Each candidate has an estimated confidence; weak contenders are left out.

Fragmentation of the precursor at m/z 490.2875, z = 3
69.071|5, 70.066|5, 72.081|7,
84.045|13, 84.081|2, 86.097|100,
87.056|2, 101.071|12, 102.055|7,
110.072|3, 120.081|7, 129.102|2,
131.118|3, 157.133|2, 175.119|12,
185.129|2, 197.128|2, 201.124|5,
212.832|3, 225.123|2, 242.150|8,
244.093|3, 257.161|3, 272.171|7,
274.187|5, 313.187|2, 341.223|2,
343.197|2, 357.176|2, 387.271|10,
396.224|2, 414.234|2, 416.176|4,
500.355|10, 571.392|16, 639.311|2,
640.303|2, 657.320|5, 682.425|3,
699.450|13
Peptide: IQTANEIQALLVR
Confidence in the match: confident
PTMs: none | Chemical formula: C64H113N19O20 | Error: -0.2 ppm | Intensity explained: 84% | Bonds covered: 10 of 12 | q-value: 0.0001 | Observed mass: 1467.841 Da | Order taken from the database: I1-Q2, N5-E6
Peak assignments: immonium L/I at 86.097 | y5 at 571.392 | immonium E-H2O at 84.045 | y6 at 699.450 | immonium Q at 101.071 | y1 at 175.119 | y4 at 500.355 | y3 at 387.271 | b2 at 242.150 | immonium E at 102.055 | immonium V at 72.081 | b6 at 657.320 | y2 at 274.187 | internal TANE at 416.176 | internal NE at 244.093 | y6-NH3 at 682.425 | y2-NH3 at 257.161 | b2-NH3 at 225.123 | internal IQA at 313.187 | b4-H2O at 396.224 | b3 at 343.197 | immonium N at 87.056 | b6-H2O at 639.311 | internal AL-CO at 157.133 | internal AL at 185.129 | b4 at 414.234 | internal NEI at 357.176

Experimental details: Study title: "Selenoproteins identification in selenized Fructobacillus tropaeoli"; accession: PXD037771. Organism of origin: Fructobacillus tropaeoli. Experimental condition: strain: CRL 2034; material: cell-free extract; medium: MRSf; time: 24 h growth; extract: size-exclusion chromatography selenium peak fraction, trypsin digest. The proteins had been digested by trypsin. Recorded with HCD fragmentation (instrument: Q Exactive HF).